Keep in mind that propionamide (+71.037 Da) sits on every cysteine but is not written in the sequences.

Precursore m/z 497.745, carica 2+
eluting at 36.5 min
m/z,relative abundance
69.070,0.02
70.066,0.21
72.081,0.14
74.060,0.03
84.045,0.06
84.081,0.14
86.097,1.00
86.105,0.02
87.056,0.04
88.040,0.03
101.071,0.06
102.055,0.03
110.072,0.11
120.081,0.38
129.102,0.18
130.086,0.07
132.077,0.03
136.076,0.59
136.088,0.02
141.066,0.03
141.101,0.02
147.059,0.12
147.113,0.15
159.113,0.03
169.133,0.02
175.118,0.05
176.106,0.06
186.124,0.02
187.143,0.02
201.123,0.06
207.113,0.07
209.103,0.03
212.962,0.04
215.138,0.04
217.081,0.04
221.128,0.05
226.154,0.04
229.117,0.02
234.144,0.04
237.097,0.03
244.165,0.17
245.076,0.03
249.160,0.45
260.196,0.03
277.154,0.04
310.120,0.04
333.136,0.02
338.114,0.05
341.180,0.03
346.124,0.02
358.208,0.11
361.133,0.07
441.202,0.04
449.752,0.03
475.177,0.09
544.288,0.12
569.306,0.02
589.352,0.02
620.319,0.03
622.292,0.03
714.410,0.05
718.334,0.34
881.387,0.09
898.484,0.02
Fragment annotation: y1 +K 147.11; y2 +P 244.17; y3 +N 358.21; y4 +W 544.29; y5 +C 718.33; y6 2+ +Y 441.20; b2 +LY 277.15; y1-H2O 129.10; y1-NH3 130.09; y2-H2O 226.15; y3-NH3 341.18; a2 249.16; internal-YC-CO 310.12; internal-CW-CO 333.14; internal-YC 338.11; internal-CW 361.13; internal-CWN 475.18; P immonium 70.07; K-NH3 immonium 84.08; L/I immonium 86.10; N immonium 87.06; Y immonium 136.08
Proposed sequence: LYCWNPK
Confidence: very high, 99%
Molecular formula: C47H67N11O11S
Backbone bonds with an ion: 6 of 6
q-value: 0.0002
From protein: Cytoplasmic aconitate hydratase (ACO1, Q0VCU1)
Position in protein: 633-639
Organism: Bos taurus
Order taken from the database: none

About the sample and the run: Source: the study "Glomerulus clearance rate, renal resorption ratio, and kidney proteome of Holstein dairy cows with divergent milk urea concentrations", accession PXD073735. This one is from Bos taurus. Conditions of this sample: strain: German Holstein; material: kidney cortex and medulla; medium: total mixed ration, 15% crude protein. The digest was prepared with trypsin. For these measurements the instrument was Q Exactive HF.